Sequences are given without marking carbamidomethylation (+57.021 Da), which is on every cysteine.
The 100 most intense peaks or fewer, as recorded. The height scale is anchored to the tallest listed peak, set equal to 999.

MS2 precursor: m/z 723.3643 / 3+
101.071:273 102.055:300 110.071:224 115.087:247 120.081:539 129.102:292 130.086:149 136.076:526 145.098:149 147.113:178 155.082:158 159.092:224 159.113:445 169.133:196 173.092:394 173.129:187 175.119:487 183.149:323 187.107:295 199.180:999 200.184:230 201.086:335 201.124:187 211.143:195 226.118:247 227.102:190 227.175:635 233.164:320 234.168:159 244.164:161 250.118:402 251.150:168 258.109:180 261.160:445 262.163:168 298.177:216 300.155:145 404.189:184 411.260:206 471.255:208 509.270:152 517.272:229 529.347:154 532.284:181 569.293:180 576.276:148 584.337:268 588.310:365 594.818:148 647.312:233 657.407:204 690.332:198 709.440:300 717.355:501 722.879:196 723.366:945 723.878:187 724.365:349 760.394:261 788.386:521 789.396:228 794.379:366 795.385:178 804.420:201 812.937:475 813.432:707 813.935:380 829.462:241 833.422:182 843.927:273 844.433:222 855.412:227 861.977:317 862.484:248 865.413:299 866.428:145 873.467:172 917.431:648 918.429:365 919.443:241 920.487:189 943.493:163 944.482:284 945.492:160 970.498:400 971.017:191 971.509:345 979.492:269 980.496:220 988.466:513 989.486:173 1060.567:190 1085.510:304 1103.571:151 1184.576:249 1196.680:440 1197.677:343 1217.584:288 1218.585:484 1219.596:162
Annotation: 175.119 y1, 404.189 y3, 517.272 y4, 588.310 y5, 717.355 y6, 788.386 y7, 917.431 y8, 988.466 y9, 173.092 b2, 471.255 b5, 584.337 b6, 989.486 y19-18^2+, 155.082 b2-18, 145.098 a2, 723.366 parent^3+, 102.055 immonium E, 789.396 y7 isotope, 918.429 y8 isotope
Assignment: TAINAIAEEGPIAEAEALNDR, 99%
Theoretical neutral mass: 2167.0757 Da
Mass error: -2.1 ppm

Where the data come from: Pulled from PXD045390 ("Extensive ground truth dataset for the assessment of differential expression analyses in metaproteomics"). The enzyme used for digestion was trypsin. MS2 spectra: HCD, acquired on Orbitrap Exploris 480.